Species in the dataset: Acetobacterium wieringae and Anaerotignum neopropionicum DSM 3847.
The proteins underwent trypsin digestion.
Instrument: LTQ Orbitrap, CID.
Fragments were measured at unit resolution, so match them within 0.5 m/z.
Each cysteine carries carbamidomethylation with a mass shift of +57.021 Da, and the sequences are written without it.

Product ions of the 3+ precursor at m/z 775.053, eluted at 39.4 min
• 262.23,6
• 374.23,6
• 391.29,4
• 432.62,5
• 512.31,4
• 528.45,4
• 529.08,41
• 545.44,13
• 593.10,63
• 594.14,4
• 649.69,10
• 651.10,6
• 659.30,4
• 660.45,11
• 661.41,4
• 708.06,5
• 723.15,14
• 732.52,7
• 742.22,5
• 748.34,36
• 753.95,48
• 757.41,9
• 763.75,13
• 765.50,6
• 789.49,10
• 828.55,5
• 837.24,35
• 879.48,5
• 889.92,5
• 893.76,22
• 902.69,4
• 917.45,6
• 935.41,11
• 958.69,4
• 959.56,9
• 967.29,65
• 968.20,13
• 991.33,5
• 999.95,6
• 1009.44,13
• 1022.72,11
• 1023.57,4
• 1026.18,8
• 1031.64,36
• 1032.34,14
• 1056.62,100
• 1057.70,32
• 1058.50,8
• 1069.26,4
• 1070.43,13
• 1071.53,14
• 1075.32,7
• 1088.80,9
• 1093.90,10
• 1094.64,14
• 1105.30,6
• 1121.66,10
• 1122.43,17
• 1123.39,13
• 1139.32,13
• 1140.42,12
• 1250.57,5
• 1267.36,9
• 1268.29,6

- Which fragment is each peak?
  - y10, 1056.62
- y17 2+, 967.29
- y11 2+, 593.10
- y10 2+, 529.08
- b6-NH3, 748.34
- y18 2+ or b18 2+, 1031.64
- y15 2+, 837.24
- y10 13C, 1057.70
- y16 2+, 893.76
- b9-NH3, 1122.43
- y13 2+, 723.15
- b9, 1139.32
- b9-NH3 13C, 1123.39
- b8-NH3, 1009.44
- y5, 545.44
- b9 13C, 1140.42
- b18-H2O 2+ or y18-H2O 2+, 1022.72
- y6, 660.45
- y12 2+, 649.69
- y7, 789.49
- b9-H2O, 1121.66
- y9, 959.56
- y19 2+, 1088.80
- b19 2+, 1075.32
- b6, 765.50
- b5, 651.10
- b3-NH3, 374.23
- b15 2+, 889.92
- b7, 879.48
- b10-NH3, 1250.57
- y6 13C, 661.41
- y8, 902.69
- b3, 391.29

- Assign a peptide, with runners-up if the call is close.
  M(+15.99)NEM(+15.99)INNFLKPGLEDLAVSR
ID confidence: 0.99
Also possible: nothing close

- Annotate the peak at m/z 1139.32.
  m/z 1139.32 corresponds to b9, i.e. the first 9 residues (MNEMINNFL), charge 1+.

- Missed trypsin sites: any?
  No site was missed.

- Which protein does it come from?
  Methionine--tRNA ligase (metG, A0A136WIV1, Anaerotignum neopropionicum), residues 188 to 207.

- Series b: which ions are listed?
  b3, b5, b6, b7, b9, b15 and b19.